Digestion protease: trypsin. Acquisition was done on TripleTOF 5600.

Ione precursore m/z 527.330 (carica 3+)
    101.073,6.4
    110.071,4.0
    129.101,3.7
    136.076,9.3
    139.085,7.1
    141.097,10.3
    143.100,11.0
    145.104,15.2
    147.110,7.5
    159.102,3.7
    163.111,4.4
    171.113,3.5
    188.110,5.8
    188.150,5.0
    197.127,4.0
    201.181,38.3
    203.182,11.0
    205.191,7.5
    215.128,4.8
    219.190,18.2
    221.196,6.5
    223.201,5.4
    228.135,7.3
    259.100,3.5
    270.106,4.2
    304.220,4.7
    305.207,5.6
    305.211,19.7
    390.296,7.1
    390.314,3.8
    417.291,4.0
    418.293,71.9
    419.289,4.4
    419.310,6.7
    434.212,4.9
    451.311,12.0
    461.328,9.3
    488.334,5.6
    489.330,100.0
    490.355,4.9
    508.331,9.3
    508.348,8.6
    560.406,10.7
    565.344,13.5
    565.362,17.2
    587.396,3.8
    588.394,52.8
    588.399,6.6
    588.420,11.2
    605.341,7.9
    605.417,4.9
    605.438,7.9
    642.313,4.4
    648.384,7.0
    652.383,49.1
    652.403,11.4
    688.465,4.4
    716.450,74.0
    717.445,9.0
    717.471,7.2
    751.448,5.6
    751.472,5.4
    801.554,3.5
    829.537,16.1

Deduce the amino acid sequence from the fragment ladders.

Precursor record: m/z 527.330 | charge 3+ | neutral mass 1578.968 Da.

Take water plus a proton (19.018) as the start and read the y series from the C-terminus:
y1 451.311: +432.293 = K(+304.21)
y2 508.348: +57.037 = G
y3 565.362: +57.014 = G
y4 652.403: +87.041 = S
y5 751.472: +99.069 = V
Last y ion to MH+: 828.50 = a gap of unknown composition

The b ions, taken from the N-terminus, build up from a proton (1.007):
b1 418.293: +417.286 = L/I with the terminal +304.21
b2 489.330: +71.037 = A
b3 588.399: +99.069 = V
b4 716.450: +128.051 = Q
b5 829.537: +113.087 = L/I

The assignment is [iTRAQ8plex]-LAVQLVSGGK[iTRAQ8plex], and calculation gives its mass as 1578.992 Da. Note that the steps do not separate L from I.

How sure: very strong, 99%
Fragment ions:
- Q immonium, 101.073
- internal AV, 171.113
- internal VQ, 228.135
- tag ion, 305.211
- a1, 390.296
- b1, 418.293
- y1, 451.311
- a2, 461.328
- b2, 489.330
- y2, 508.348
- a3, 560.406
- y3, 565.362
- b3, 588.399
- y4, 652.403
- a4, 688.465
- b4, 716.450
- b4 M+1, 717.445
- y5, 751.472
- a5, 801.554
- b5, 829.537